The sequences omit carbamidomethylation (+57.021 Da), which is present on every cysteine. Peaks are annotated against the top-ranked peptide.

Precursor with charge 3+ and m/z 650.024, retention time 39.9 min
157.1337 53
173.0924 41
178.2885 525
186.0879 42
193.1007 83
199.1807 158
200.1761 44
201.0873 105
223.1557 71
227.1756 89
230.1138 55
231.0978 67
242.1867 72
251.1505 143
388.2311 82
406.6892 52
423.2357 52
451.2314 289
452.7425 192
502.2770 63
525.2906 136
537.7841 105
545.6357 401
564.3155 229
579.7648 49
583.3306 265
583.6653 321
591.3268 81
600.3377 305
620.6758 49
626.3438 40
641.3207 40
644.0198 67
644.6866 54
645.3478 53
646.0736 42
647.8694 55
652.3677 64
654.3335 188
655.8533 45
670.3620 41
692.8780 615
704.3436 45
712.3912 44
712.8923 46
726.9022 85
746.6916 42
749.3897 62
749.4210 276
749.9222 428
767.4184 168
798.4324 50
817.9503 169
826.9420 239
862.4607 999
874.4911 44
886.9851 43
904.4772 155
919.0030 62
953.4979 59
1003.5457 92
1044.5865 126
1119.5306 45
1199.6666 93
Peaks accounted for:
692.8780 y13^2+
749.9222 y14^2+ isotope
545.6357 y15^3+
583.6653 y16^3+ isotope
600.3377 y11^2+
451.2314 b4
749.4210 y14^2+
583.3306 y16^3+
564.3155 b5
452.7425 y8^2+
654.3335 y6
817.9503 y15^2+
767.4184 y7
904.4772 y8
251.1505 int(LH)
525.2906 y5
1044.5865 b10
201.0873 b2
1199.6666 y11
1003.5457 y9
388.2311 y4
591.3268 b11^2+
223.1557 int(LH-28)
644.0198 parent-18^3+
502.2770 y9^2+
749.3897 b7
647.8694 b12^2+
423.2357 a4
712.8923 b13^2+ isotope
655.8533 y12-17^2+
874.4911 y16^2+
712.3912 b13^2+
186.0879 int(GQ)
173.0924 a2
626.3438 y17^3+
Likeliest peptide: AELHIGQPVVHLEHGVGR
ID confidence: confident, 99%
Chemical formula: C86H138N28O24; Calculated monoisotopic mass: 1947.0439 Da; Bond coverage: 12 of 17; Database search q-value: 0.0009; Species: Escherichia coli; Termini: one end was not made by the enzyme; Residues the ladder does not order: G6-Q7, P8-V9, G15-R18

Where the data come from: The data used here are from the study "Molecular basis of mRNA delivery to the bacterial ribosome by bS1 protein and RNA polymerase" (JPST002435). The sample derives from Escherichia coli. The sample: fraction: peptide SEC fraction 8. The peptides come from proteins digested with trypsin. Spectra from Orbitrap Fusion Lumos, fragmentation method HCD.